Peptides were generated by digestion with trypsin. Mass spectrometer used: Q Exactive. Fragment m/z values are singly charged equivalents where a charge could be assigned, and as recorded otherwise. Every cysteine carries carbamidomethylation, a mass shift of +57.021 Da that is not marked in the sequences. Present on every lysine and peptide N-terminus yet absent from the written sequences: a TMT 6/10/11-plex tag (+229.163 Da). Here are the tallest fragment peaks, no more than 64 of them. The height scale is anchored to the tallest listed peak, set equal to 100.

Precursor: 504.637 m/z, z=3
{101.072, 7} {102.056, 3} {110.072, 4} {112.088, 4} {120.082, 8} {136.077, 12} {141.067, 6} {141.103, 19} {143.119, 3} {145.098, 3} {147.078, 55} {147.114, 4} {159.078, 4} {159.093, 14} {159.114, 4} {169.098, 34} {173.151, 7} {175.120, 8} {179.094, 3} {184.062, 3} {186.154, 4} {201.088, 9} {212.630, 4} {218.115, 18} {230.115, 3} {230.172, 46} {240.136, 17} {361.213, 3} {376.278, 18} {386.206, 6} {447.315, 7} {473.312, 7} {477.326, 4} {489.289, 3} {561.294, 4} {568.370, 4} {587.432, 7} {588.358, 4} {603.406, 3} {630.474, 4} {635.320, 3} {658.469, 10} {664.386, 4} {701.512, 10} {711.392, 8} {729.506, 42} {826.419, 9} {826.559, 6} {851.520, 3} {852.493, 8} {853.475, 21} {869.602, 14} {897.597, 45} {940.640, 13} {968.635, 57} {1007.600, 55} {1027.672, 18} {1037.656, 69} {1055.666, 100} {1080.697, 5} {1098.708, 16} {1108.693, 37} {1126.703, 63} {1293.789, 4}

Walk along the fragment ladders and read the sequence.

With a charge of 3+, the precursor at m/z 504.637 amounts to 1510.889 Da as a neutral molecule.

From a start of water plus a proton (19.018), the y ions read from the C-terminal end:
y1 147.078: +128.060 = Q
y2 218.115: +71.037 = A
y4 386.206: +168.091 = maybe A + P; order not shown
Step from the final y ion to the whole peptide (MH+): 1125.69 = residues left unassigned

b series, read from the N-terminus, starting from a proton (1.007):
b1 587.432: +586.425 = K(+229.16) with the terminal +229.16
b2 658.469: +71.037 = A
b3 729.506: +71.037 = A
b4 826.559: +97.053 = P
b5 897.597: +71.038 = A
b6 968.635: +71.038 = A
b7 1055.666: +87.031 = S
b8 1126.703: +71.037 = A

So far the sequence reads KAAPAASA<168.091>AQ, with masses in place of the unread parts.

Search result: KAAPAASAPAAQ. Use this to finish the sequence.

PA weighs 168.090, for the gap of 168.091.
The whole peptide comes to 1510.887 Da, against 1510.889 measured.

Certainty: high
Peak assignments: b7 = 1055.666 | b7-H2O = 1037.656 | b8 = 1126.703 | b6 = 968.635 | y1 = 147.078 | cleaved tag = 230.172 | b5 = 897.597 | b3 = 729.506 | b8-H2O = 1108.693 | internal AP = 169.098 | internal AP-CO = 141.103 | y2 = 218.115 | a7 = 1027.672 | internal AAP = 240.136 | a8 = 1098.708 | a5 = 869.602 | a6 = 940.640 | a3 = 701.512 | b2 = 658.469 | y2-NH3 = 201.088 | Imm-Q = 101.072 | b1 = 587.432 | b4 = 826.559 | internal AS-H2O = 141.067 | y4 = 386.206 | internal AS = 159.078 | a2 = 630.474 | internal AAS = 230.115